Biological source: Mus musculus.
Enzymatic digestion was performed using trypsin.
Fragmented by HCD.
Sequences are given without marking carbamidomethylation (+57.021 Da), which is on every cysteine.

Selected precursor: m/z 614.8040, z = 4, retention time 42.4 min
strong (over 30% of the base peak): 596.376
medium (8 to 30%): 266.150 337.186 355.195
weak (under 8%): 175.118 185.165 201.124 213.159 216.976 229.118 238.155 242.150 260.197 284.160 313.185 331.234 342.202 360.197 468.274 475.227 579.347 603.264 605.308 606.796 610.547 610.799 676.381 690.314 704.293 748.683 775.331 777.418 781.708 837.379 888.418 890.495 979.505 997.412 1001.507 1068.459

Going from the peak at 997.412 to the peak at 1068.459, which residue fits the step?
The peaks are 71.047 apart, matching alanine (A) with residue mass 71.037.

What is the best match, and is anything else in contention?
LVVRPHTDAVYHACFSQDGQR
Estimated confidence: 99%
Alternative assignments: n/a

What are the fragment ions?
a2 185.165 | y19+++ 748.683 | y1 175.118 | y9 1068.459 | y8 997.412 | y6 690.314 | y20+++ 781.708 | y3 360.197 | y7 837.379 | y10++ 603.264 | precursor-NH3++++ 610.547 | b2 213.159 | y4 475.227 | precursor-NH3++++ isotope 610.799

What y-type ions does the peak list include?
y1, y3, y4, y6, y7, y8, y9, y10, y19 and y20.

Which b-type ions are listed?
b2.

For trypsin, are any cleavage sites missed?
Missed cleavages: none.